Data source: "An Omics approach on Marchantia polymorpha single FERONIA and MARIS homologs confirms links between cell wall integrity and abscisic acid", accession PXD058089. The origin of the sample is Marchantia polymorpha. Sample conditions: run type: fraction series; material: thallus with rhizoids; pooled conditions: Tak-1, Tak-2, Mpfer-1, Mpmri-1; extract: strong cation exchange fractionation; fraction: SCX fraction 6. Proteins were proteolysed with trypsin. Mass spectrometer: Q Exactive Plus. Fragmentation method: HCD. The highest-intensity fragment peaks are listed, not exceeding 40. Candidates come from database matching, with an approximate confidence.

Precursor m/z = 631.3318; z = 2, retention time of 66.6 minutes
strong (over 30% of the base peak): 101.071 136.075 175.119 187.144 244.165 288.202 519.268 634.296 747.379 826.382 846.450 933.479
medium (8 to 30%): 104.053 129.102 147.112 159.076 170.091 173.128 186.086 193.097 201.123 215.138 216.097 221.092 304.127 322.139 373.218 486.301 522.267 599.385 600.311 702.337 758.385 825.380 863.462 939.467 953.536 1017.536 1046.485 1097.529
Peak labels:
mz,ion
175.119,y1 +R
288.202,y2 +L
519.268,y4 +AC[Carbamidomethyl]
634.296,y5 +D
747.379,y6 +L
846.450,y7 +V
933.479,y8 +S
201.123,b2 +LS
522.267,y9-H2O++
173.128,a2
101.071,imm Q
Shortlist:
1) LSQSVLDAC[Carbamidomethyl]LR: very strong, 99%
Error: -0.5 ppm | Bonds covered: 8 of 10 | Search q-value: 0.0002
Another precursor seems to contribute: NMGDM[Oxidation]VLLPTR/2 at m/z 631.82, with y3 373.218, y4 486.301, y5 599.385, y9 1017.536